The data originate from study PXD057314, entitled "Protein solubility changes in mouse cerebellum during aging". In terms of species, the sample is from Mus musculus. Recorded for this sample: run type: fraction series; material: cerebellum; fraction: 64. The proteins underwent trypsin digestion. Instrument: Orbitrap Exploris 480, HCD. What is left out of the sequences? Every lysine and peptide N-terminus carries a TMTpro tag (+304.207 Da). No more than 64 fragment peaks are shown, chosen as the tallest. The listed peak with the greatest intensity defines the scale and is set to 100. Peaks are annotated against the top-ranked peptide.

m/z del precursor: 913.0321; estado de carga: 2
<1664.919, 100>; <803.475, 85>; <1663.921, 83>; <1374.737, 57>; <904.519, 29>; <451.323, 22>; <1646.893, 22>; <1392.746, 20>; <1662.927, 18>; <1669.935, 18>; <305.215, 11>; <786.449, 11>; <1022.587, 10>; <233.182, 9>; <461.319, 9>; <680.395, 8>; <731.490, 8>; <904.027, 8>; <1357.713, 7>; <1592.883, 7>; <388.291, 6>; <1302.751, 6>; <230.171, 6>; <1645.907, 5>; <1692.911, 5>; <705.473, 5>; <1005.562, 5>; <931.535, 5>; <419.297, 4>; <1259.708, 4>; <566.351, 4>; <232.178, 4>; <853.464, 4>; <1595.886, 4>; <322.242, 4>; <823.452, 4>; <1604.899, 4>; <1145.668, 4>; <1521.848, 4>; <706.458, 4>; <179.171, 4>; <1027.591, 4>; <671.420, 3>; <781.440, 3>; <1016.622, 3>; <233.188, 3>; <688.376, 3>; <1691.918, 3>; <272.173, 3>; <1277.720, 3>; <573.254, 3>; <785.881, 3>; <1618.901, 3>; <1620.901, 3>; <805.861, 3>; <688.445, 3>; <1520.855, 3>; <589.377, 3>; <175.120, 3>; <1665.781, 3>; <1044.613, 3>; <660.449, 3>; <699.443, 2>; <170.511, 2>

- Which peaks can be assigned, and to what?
  451.32	y1+ +K
566.35	y2+ +D
680.40	y3+ +N
781.44	y4+ +T
1022.59	y6+ +QL
461.32	b1+ +R
589.38	b2+ +Q
688.45	b3+ +V
803.48	b4+ +D
931.54	b5+ +Q
1044.61	b6+ +L
1145.67	b7+ +T
1259.71	b8+ +N
1374.74	b9+ +D
1005.56	y6-NH3+
671.42	b3-NH3+
786.45	b4-NH3+
1027.59	b6-NH3+
1357.71	b9-NH3+
660.45	a3+
1016.62	a6+
904.03	prec-H2O++
904.52	prec-NH3++
305.22	tag ion

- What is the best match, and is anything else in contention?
  RQVDQLTNDK (99%)